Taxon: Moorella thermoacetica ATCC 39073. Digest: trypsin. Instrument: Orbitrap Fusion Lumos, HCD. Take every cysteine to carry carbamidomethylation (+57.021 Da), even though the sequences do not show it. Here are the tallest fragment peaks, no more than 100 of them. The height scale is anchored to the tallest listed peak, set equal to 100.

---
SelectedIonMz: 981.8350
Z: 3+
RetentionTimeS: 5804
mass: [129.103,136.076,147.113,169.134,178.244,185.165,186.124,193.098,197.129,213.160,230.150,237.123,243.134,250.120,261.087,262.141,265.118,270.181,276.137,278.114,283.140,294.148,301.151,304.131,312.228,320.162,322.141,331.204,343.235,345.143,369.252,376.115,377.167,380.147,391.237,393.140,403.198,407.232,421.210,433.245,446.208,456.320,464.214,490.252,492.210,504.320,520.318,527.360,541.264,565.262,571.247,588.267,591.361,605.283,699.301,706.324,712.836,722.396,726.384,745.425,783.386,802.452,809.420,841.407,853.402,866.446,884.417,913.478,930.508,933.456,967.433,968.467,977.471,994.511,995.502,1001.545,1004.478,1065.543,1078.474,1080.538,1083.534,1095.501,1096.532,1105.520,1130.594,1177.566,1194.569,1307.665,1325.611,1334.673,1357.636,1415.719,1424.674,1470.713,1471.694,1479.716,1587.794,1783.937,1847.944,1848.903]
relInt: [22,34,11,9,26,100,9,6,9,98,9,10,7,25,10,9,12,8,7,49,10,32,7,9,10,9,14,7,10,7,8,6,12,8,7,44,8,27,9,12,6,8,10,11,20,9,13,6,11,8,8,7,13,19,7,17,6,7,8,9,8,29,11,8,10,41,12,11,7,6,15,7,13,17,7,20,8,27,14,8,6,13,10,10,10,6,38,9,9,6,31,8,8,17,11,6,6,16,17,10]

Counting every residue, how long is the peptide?
28 residues.

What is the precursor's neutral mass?
2942.483 Da, the result of (m/z minus 1.00728) times 3.

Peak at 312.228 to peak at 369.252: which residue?
Taking the difference yields 57.024, in agreement with glycine (G), residue mass 57.021.

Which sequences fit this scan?
IVVGYTYDGKPVTAGDLEAQGSMALLM[Oxidation]K [firm]

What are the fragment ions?
y1-18 129.103 | immonium Y 136.076 | y1 147.113 | internal PV-28 169.134 | a2 185.165 | internal GK 186.124 | internal PV 197.129 | b2 213.160 | y2-64 230.150 | internal YT-28 237.123 | internal LE 243.134 | internal YT 265.118 | y2-18 276.137 | y2 294.148 | internal DGK 301.151 | internal GYT-18 304.131 | b3 312.228 | internal VGY 320.162 | internal GYT 322.141 | y3-64 343.235 | internal TAGD 345.143 | b4 369.252 | internal TYD 380.147 | internal SMAL 403.198 | y3 407.232 | internal VGYT 421.210 | y4-64 456.320 | internal YDGK 464.214 | y4 520.318 | internal PVTAGD 541.264 | y5 591.361 | y6 722.396 | y7-64 745.425 | y8-64 802.452 | y7 809.420 | y8 866.446 | y9-64 930.508 | b9 968.467 | y9-17 977.471 | y9 994.511 | y10-64 1001.545 | y10 1065.543 | y11-64 1130.594 | y11-17 1177.566 | y11 1194.569 | y12 1307.665 | y26-17^2+ 1357.636 | y27^2+ 1415.719 | y14 1479.716 | y18-64 1783.937 | y18 1847.944
Probable second peptide in the scan: NYDVLYVQNFTDIDDK (2+, m/z 981.46): y2 262.141 | b2 278.114 | y3 377.167 | b3 393.140 | y4 490.252 | b4 492.210 | y5 605.283 | y6 706.324 | y8 967.433 | y9 1095.501 | y12 1470.713